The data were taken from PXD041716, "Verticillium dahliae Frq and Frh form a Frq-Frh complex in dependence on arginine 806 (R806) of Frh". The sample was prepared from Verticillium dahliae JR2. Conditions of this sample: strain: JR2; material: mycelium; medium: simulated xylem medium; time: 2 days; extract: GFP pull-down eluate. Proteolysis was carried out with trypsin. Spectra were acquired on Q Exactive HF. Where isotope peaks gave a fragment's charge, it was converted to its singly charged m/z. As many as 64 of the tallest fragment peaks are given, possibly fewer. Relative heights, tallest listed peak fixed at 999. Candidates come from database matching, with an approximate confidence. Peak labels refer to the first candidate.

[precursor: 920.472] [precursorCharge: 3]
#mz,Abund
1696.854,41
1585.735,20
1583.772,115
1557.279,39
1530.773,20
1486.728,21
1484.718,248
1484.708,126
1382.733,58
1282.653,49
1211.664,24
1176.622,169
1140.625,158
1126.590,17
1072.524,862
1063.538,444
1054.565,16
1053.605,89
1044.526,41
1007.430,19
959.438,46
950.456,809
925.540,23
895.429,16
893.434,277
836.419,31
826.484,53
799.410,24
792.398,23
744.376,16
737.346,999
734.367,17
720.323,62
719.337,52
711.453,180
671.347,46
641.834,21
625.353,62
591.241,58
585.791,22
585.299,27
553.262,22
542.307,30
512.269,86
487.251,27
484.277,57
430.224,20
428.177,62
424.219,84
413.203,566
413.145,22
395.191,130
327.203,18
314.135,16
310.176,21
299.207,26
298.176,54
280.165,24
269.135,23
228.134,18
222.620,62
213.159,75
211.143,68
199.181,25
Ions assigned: 310.176 y2 +YK | 424.219 y3 +N | 553.262 y4 +E | 737.346 y6 +PS | 836.419 y7 +V | 893.434 y8 +G | 950.456 y9 +G | 1063.538 y10 +I | 1176.622 y11 +I | 542.307 b5 | 671.347 b6 +E | 799.410 b7 +Q | 959.438 b8 +C[+57.0215] | 1072.524 b9 +L | 585.299 b10 2+ +P | 1282.653 b11 +L | 641.834 b11 2+ | 1484.718 b13 +SD | 1583.772 b14 +V | 792.398 b14 2+ | 1696.854 b15 +I | 719.337 y6-H2O | 720.323 y6-NH3 | 1044.526 a9 | 211.143 int(LP) | 213.159 int(VI) | 228.134 int(IGG) | 280.165 int(PLS-H2O) | 298.176 int(PLS) | 314.135 int(PSE) | 327.203 int(IGGV) | 413.203 int(PLSD) | 428.177 int(PSEN) | 512.269 int(PLSDV) | 591.241 int(PSENY) | 625.353 int(PLSDVI)
Peptide: KGWGLEQC[+57.0215]LPLSDVIIGGVPSENYK - very high
Mods: carbamidomethylation on C8; Molecular formula: C124H195N31O38S; Theoretical neutral mass: 2758.4000 Da; Intensity explained: 81%; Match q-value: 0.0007; From protein: Methylenetetrahydrofolate dehydrogenase [NAD(+)] (BJF96_g7792, A0A2J8FJA1); Location: 238-262; Neutral mass: 2758.394 Da; Residues the ladder does not order: K1-L5, S12-D13, P20-S21, Y24-K25